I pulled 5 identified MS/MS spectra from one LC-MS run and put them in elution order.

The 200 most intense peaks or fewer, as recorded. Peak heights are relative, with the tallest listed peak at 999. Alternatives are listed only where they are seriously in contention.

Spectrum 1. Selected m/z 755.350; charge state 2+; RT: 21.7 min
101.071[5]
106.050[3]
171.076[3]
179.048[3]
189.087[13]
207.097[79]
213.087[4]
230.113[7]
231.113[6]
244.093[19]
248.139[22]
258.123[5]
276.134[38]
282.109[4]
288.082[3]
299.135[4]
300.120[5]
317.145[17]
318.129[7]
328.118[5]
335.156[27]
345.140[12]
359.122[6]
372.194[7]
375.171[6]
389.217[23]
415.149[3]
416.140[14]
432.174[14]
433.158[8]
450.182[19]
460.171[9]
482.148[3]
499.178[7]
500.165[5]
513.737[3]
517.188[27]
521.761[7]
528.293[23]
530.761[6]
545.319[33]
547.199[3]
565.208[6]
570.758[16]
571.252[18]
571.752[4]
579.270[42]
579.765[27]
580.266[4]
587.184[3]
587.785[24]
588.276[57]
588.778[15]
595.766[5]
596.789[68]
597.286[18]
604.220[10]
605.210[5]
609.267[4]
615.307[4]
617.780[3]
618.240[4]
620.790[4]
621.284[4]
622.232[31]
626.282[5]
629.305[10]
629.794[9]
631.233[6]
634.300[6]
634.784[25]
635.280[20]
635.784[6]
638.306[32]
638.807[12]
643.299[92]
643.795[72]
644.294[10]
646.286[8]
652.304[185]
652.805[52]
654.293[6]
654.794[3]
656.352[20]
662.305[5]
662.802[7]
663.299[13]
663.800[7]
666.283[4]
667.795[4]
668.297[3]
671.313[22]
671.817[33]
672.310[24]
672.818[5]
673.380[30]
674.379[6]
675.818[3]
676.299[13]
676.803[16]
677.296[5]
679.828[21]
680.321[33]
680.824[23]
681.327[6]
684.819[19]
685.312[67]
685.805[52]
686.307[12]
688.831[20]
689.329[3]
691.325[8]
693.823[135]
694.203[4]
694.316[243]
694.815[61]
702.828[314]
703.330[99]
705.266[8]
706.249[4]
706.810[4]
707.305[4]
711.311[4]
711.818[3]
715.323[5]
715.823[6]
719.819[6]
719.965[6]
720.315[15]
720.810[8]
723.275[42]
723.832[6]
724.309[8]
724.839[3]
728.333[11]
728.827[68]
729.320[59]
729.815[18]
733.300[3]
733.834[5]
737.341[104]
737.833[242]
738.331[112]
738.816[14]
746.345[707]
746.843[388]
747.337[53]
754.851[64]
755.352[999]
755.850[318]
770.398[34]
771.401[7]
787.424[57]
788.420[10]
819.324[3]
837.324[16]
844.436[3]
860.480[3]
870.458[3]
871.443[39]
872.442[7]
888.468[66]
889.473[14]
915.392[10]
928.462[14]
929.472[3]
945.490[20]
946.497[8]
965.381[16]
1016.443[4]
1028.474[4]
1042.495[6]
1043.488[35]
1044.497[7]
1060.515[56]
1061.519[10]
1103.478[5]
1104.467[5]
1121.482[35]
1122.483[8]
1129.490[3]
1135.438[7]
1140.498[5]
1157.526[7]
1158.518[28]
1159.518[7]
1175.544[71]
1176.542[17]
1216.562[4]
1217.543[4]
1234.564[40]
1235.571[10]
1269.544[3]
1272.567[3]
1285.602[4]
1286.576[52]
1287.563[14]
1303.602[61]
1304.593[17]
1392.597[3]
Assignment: QFLRQNTGDDQTS - 99%
Order not fixed by the main ion series: none
Peak labels:
ion	m/z
y1	106.050
y2	207.097
y3	335.156
y4	450.182
y5	565.208
y6	622.232
y7	723.275
y8	837.324
y9	965.381
y10	1121.482
y11	1234.564
y12++	691.325
b2	276.134
b3	389.217
b4	545.319
b5	673.380
b6	787.424
b7	888.468
b8	945.490
b9	1060.515
b9++	530.761
b10	1175.544
b10++	588.276
b11	1303.602
b11++	652.304
b12++	702.828
y2-H2O	189.087
y3-H2O	317.145
y3-NH3	318.129
y4-H2O	432.174
y4-NH3	433.158
y5-H2O	547.199
y6-H2O	604.220
y6-NH3	605.210
y7-H2O	705.266
y7-NH3	706.249
y10-H2O	1103.478
y11-H2O	1216.562
y11-NH3	1217.543
y11-NH3++	609.267
b2-H2O	258.123
b3-NH3	372.194
b4-NH3	528.293
b5-NH3	656.352
b6-NH3	770.398
b7-H2O	870.458
b7-NH3	871.443
b8-NH3	928.462
b9-NH3	1043.488
b9-H2O++	521.761
b10-H2O	1157.526
b10-NH3	1158.518
b10-H2O++	579.270
b11-H2O	1285.602
b11-NH3	1286.576
b11-H2O++	643.299
b12-H2O++	693.823
b12-NH3++	694.316
a1	101.071
a2	248.139
p-H2O++	746.345
p++	755.352
internal-QT	230.113
internal-DQ	244.093
internal-GDD	288.082
internal-DQT	345.140
internal-DDQ	359.122
internal-GDDQ	416.140
b10++ isotope	588.778
b11-H2O++ isotope	643.795
b11-H2O++ 2nd isotope	644.294
b11++ isotope	652.805
b5 isotope	674.379
b12-NH3++ isotope	694.815
b12++ isotope	703.330
p-H2O++ isotope	746.843
p++ isotope	755.850
b6-NH3 isotope	771.401
b6 isotope	788.420
b7-NH3 isotope	872.442
b7 isotope	889.473
b8-NH3 isotope	929.472
b8 isotope	946.497
b9-NH3 isotope	1044.497
b9 isotope	1061.519
y10 isotope	1122.483
b10-NH3 isotope	1159.518
b10 isotope	1176.542
y11 isotope	1235.571

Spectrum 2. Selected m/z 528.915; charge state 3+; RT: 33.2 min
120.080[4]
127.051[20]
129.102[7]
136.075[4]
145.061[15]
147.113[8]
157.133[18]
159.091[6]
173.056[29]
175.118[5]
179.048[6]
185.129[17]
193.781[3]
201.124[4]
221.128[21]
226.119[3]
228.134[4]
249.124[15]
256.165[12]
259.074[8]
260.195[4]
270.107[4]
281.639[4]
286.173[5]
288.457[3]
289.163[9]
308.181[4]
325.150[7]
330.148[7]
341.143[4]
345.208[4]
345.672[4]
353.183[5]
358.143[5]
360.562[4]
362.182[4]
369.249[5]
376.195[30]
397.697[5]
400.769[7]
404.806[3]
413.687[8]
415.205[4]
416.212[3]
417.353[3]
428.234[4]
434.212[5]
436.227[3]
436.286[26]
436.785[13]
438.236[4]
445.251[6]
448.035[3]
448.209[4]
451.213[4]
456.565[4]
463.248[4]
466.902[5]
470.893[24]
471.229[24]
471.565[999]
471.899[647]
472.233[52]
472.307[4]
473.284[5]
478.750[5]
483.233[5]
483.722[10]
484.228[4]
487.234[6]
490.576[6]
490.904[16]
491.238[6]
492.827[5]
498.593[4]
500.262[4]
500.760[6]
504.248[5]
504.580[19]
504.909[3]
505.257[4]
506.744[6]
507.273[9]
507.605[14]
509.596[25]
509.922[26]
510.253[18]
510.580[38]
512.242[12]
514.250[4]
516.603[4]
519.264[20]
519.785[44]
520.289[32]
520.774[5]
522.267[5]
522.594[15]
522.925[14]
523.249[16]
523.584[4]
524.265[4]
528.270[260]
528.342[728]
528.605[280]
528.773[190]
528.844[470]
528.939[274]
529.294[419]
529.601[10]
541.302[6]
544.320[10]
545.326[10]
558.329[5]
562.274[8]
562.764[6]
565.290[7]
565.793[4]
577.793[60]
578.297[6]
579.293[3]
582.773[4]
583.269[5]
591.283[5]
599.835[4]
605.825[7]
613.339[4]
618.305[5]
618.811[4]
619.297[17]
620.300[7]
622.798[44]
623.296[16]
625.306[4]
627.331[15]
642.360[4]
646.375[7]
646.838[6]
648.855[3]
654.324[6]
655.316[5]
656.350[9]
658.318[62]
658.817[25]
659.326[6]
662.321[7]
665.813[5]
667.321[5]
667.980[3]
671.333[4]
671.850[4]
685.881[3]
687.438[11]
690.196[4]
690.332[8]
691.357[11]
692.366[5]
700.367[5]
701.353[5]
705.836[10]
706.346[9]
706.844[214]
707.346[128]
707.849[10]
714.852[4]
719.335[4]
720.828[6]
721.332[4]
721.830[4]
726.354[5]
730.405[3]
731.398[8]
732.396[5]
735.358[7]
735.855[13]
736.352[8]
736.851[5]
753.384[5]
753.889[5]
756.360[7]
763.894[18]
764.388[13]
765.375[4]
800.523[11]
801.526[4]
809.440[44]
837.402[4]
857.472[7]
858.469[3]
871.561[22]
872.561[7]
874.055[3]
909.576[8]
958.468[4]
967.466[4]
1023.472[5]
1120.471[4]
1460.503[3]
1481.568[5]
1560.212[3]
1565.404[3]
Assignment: GDPADRPWAGWSGGR - 90%
Order not fixed by the main ion series: G1-D2, P7-W8
Peak labels:
ion	m/z
y1	175.118
y3	289.163
y4	376.195
y5	562.274
y5++	281.639
y6	619.297
y7	690.332
y7++	345.672
y9++	487.234
y10++	565.290
y11++	622.798
y12++	658.318
y13++	706.844
y13+++	471.565
b2	173.056
b3	270.107
b4	341.143
b8++	448.209
b9++	483.722
b10	1023.472
b10++	512.242
a2	145.061
p-NH3+++	523.249
Imm-W	159.091
y13+++ isotope	471.899
y13+++ 2nd isotope	472.233
b9++ isotope	484.228
p-NH3+++ isotope	523.584
y10++ isotope	565.793
y6 isotope	620.300
y11++ isotope	623.296
y12++ isotope	658.817
y13++ isotope	707.346
y13++ 2nd isotope	707.849

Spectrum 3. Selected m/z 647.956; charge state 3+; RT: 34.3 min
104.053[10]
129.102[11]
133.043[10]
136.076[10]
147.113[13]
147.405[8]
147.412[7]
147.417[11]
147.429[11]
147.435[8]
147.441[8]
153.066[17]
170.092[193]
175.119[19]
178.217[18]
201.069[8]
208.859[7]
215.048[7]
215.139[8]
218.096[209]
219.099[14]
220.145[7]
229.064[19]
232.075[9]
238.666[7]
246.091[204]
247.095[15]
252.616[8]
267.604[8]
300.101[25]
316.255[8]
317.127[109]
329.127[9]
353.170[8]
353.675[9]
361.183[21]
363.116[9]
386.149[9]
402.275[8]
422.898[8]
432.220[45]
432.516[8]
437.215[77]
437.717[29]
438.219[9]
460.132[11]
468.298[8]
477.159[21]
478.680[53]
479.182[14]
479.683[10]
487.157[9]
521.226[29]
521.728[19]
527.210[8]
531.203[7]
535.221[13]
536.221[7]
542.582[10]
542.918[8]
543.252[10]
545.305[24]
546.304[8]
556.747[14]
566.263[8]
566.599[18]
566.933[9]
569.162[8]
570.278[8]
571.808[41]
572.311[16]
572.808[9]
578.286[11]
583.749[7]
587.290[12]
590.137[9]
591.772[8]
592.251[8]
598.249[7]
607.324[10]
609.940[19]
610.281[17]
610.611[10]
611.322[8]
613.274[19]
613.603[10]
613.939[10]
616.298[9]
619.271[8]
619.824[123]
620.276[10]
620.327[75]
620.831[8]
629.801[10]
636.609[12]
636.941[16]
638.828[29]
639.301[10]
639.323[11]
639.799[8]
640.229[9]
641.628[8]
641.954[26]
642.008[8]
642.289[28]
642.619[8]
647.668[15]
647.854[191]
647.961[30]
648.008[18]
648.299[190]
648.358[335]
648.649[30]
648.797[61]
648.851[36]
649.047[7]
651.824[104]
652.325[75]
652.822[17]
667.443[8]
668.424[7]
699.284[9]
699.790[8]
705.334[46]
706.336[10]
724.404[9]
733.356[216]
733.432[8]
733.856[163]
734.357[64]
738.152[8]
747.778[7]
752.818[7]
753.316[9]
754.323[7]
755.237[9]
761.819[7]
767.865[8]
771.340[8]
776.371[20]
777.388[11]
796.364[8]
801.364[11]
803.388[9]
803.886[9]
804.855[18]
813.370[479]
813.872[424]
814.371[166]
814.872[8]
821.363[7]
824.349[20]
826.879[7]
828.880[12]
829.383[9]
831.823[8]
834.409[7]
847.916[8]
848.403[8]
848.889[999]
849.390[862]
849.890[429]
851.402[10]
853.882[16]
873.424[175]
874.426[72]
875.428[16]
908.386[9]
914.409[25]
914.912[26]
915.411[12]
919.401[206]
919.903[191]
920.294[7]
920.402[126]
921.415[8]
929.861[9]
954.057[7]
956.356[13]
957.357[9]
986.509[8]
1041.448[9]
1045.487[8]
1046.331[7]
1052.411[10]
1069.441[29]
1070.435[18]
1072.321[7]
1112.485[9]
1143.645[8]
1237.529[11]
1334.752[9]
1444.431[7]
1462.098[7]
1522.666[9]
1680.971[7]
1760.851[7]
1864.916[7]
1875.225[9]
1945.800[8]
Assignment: NMAC(cam)YC(cam)RIPAC(cam)IAGER - 99%
Order not fixed by the main ion series: G14-E15
Peak labels:
ion	m/z
y1	175.119
y3	361.183
y4	432.220
y5	545.305
y6	705.334
y6++	353.170
y7	776.371
y8	873.424
y8++	437.215
y9	986.509
y10++	571.808
y11++	651.824
y12++	733.356
y13++	813.370
y13+++	542.582
y14++	848.889
y14+++	566.263
y15++	914.409
y15+++	609.940
b2	246.091
b3	317.127
b4	477.159
b7	956.356
b7++	478.680
b8	1069.441
b8++	535.221
b9++	583.749
b10	1237.529
b10++	619.271
b11++	699.284
y13-NH3++	804.855
b2-NH3	229.064
b3-NH3	300.101
b4-NH3	460.132
b8-NH3	1052.411
a2	218.096
a8	1041.448
p-H2O+++	641.954
internal-AC(cam)	232.075
internal-PAC(cam)	329.127
internal-MAC(cam)	363.116
internal-C(cam)YC(cam)R	640.229
Imm-M	104.053
Imm-C(cam)	133.043
Imm-Y	136.076
a2 isotope	219.099
b2 isotope	247.095
y8++ isotope	437.717
y8++ 2nd isotope	438.219
b7++ isotope	479.182
b7++ 2nd isotope	479.683
y13+++ isotope	542.918
y13+++ 2nd isotope	543.252
y5 isotope	546.304
y10++ isotope	572.311
y10++ 2nd isotope	572.808
y15+++ isotope	610.281
y15+++ 2nd isotope	610.611
p-H2O+++ isotope	642.289
p-H2O+++ 2nd isotope	642.619
y11++ isotope	652.325
y11++ 2nd isotope	652.822
b11++ isotope	699.790
y6 isotope	706.336
y12++ isotope	733.856
y12++ 2nd isotope	734.357
y13++ isotope	813.872
y13++ 2nd isotope	814.371
y13++ 3rd isotope	814.872
y14++ isotope	849.390
y14++ 2nd isotope	849.890
y8 isotope	874.426
y8 2nd isotope	875.428
y15++ isotope	914.912
y15++ 2nd isotope	915.411
b7 isotope	957.357
b8 isotope	1070.435

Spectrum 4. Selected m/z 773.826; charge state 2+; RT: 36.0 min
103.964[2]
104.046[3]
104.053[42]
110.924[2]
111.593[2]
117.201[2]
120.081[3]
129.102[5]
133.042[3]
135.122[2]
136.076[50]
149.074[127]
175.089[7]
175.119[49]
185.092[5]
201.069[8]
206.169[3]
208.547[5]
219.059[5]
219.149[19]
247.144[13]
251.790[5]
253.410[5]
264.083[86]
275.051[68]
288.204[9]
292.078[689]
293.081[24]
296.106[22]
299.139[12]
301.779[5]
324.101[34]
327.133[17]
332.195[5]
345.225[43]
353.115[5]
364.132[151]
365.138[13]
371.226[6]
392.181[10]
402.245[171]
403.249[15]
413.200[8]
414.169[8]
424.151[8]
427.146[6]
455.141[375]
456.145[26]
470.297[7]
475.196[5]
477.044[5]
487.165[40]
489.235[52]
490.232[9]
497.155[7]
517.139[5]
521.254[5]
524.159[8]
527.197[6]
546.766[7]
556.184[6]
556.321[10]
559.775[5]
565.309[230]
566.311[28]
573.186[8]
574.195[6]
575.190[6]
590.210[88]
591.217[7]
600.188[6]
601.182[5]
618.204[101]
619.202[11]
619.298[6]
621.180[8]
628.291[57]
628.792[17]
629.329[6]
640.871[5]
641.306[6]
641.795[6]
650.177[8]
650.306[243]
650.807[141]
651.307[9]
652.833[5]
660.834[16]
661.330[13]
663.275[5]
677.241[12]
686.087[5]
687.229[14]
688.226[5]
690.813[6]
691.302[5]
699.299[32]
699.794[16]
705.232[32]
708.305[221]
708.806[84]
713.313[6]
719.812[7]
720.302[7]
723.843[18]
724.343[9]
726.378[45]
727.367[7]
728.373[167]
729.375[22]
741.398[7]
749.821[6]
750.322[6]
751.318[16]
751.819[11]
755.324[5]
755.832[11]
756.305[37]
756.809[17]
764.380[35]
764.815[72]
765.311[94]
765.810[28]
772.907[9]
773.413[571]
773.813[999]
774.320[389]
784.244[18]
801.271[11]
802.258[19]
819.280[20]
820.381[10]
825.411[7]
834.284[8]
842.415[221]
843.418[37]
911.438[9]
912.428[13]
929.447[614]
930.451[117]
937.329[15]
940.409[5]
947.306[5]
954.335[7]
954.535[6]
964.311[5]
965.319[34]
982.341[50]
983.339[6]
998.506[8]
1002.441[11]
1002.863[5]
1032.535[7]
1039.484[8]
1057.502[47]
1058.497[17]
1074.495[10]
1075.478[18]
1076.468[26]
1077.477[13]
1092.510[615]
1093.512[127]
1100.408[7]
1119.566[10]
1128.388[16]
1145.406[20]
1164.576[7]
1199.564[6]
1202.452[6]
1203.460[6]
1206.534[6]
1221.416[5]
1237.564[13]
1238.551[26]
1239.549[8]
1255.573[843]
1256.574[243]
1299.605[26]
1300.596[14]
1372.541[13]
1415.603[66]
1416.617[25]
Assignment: MC(cam)YYSNYYGGLR - 99%
Order not fixed by the main ion series: none
Peak labels:
ion	m/z
y1	175.119
y2	288.204
y3	345.225
y4	402.245
y5	565.309
y6	728.373
y7	842.415
y8	929.447
y9	1092.510
y10	1255.573
y10++	628.291
y11	1415.603
y11++	708.305
b2	292.078
b3	455.141
b4	618.204
b5	705.232
b6	819.280
b7	982.341
b8	1145.406
b11	1372.541
y7-NH3++	413.200
y8-H2O	911.438
y8-NH3	912.428
y9-H2O	1074.495
y9-NH3	1075.478
y10-H2O	1237.564
y10-NH3	1238.551
y11-H2O++	699.299
b4-H2O	600.188
b5-H2O	687.229
b6-H2O	801.271
b6-NH3	802.258
b7-NH3	965.319
b8-NH3	1128.388
a2	264.083
a3	427.146
a4	590.210
a5	677.241
p-H2O++	764.815
p-NH3++	765.311
internal-C(cam)Y-CO	296.106
internal-YY-CO	299.139
internal-C(cam)Y	324.101
internal-YY	327.133
internal-C(cam)YY	487.165
internal-C(cam)YYS	574.195
Imm-M	104.053
Imm-C(cam)	133.042
Imm-Y	136.076
b2 isotope	293.081
y4 isotope	403.249
b3 isotope	456.145
y5 isotope	566.311
a4 isotope	591.217
b4 isotope	619.202
y10++ isotope	628.792
y11-H2O++ isotope	699.794
y11++ isotope	708.806
y6 isotope	729.375
p-NH3++ isotope	765.810
y7 isotope	843.418
y8 isotope	930.451
b7 isotope	983.339
y9 isotope	1093.512
y10-NH3 isotope	1239.549
y10 isotope	1256.574
y11 isotope	1416.617

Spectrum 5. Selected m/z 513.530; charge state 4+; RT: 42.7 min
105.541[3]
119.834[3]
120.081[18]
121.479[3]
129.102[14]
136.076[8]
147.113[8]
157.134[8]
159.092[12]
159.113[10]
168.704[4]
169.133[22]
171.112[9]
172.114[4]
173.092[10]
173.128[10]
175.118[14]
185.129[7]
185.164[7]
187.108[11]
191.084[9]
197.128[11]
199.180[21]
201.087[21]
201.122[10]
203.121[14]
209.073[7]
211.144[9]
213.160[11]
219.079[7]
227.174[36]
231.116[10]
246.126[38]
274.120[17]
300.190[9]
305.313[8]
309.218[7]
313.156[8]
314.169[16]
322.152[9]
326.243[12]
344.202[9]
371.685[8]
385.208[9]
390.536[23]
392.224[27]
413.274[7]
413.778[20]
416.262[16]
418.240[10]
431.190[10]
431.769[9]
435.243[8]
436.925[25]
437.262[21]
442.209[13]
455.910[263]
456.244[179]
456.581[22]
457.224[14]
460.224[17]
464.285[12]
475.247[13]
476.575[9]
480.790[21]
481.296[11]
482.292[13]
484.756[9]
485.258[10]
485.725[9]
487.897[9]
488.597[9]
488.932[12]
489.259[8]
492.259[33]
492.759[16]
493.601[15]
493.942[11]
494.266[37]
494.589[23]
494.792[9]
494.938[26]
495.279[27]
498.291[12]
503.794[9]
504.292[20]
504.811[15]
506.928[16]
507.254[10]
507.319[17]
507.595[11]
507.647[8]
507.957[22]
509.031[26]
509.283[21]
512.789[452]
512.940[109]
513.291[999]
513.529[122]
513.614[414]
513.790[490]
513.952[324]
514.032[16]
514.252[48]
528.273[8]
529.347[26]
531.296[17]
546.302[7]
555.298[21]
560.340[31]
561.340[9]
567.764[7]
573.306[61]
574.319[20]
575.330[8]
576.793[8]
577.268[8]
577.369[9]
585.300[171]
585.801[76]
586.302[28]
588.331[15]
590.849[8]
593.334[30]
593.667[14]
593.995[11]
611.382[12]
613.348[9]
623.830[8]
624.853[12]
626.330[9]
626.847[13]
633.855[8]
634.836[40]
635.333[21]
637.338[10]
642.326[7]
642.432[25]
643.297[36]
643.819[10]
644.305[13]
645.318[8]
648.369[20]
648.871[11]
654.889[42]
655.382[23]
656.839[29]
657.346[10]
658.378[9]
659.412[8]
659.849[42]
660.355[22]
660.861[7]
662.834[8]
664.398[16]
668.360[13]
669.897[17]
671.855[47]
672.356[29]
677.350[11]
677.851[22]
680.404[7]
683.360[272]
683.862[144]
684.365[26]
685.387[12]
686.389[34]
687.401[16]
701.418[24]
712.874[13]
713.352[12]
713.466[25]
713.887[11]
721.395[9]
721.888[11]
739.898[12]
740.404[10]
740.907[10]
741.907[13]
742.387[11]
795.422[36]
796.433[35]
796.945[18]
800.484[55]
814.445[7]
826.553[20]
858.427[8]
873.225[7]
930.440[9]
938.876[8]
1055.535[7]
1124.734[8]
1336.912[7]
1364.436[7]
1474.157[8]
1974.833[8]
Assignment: C(cam)ISVLLPVWSQNHRSVR - 99%
Order not fixed by the main ion series: C1-I2, S3-V4, S10-V16
Peak labels:
ion	m/z
y1	175.118
y8++	492.259
y9++	585.300
y9+++	390.536
y10++	634.836
y11++	683.360
y11+++	455.910
y12++	739.898
y12+++	493.601
y13+++	531.296
y15+++	593.334
b2	274.120
b4	460.224
b5	573.306
b6	686.389
b16+++	626.330
y9-NH3++	576.793
b4-H2O	442.209
b5-H2O	555.298
a2	246.126
p-H2O++++	509.031
p++++	513.529
p+++	684.365
internal-SV-CO	159.113
internal-PV-CO	169.133
internal-IS-CO	173.128
internal-VL-CO	185.164
internal-SV	187.108
internal-PV	197.128
internal-LL-CO	199.180
internal-IS	201.122
internal-LP	211.144
internal-VL	213.160
internal-LL	227.174
internal-ISV	300.190
internal-VLL	326.243
internal-ISVL	413.274
Imm-W	159.092
y11+++ isotope	456.244
y11+++ 2nd isotope	456.581
y8++ isotope	492.759
p-H2O++++ isotope	509.283
y9++ isotope	585.801
y9++ 2nd isotope	586.302
y15+++ isotope	593.667
y15+++ 2nd isotope	593.995
y10++ isotope	635.333
y11++ isotope	683.862
y12++ isotope	740.404
y12++ 2nd isotope	740.907

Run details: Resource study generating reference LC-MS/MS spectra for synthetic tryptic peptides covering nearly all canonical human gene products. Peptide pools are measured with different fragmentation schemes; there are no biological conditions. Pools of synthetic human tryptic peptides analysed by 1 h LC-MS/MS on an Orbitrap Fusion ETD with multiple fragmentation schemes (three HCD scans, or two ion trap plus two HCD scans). The fragmentation method was HCD. Source: synthetic peptides.